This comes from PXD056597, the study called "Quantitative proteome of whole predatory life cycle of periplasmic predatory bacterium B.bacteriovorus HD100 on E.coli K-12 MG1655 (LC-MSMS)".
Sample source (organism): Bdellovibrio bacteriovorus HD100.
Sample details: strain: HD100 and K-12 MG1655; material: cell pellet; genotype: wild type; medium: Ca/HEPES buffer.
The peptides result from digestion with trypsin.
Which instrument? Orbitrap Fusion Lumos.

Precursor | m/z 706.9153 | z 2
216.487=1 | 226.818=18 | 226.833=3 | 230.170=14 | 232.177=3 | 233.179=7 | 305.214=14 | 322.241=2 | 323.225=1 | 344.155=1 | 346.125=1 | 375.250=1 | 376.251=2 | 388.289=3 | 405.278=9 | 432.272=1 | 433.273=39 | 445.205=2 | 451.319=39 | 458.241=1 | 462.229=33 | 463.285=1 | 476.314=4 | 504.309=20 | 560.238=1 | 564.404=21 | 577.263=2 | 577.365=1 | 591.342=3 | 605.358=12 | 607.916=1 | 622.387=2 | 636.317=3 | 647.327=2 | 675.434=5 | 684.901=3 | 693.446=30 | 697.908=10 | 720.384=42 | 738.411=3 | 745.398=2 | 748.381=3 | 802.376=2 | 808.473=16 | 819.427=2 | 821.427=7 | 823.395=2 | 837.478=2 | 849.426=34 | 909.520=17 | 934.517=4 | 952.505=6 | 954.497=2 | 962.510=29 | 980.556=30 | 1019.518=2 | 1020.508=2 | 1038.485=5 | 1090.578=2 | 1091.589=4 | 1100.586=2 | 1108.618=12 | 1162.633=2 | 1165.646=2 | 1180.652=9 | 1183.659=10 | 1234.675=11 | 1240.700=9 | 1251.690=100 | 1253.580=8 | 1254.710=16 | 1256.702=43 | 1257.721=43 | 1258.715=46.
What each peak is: 451.319 is y1, 564.404 is y2, 693.446 is y3, 808.473 is y4, 909.520 is y5, 980.556 is y6, 433.273 is b1, 504.309 is b2, 605.358 is b3, 720.384 is b4, 849.426 is b5, 962.510 is b6, 675.434 is y3-H2O, 405.278 is a1, 476.314 is a2, 577.365 is a3, 821.427 is a5, 934.517 is a6, 697.908 is precursor-H2O++, 346.125 is internal TDE, 305.214 is intact tag
Candidate: (+304.21)-QATDELK(+304.21)
Reliability: 0.99
Mods: a TMTpro tag on the N-terminus and a TMTpro tag on K7 | Chemical formula: C49[13C]14H107N11[15N]4O20 | Calculated monoisotopic mass: 1411.8168 Da | Error: -0.5 ppm | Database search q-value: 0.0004 | Protein: Outer membrane beta-barrel domain-containing protein (Bd0829, Q6MPL9) | Location: 142-148 | Neutral mass: 1411.816 Da
Probably mixed in: (+304.21)-ASQFVDTGER [z=2] - 462.229 is y4, 463.285 is b2, 591.342 is b3, 738.411 is b4, 823.395 is y7, 837.478 is b5, 952.505 is b6, 1038.485 is y9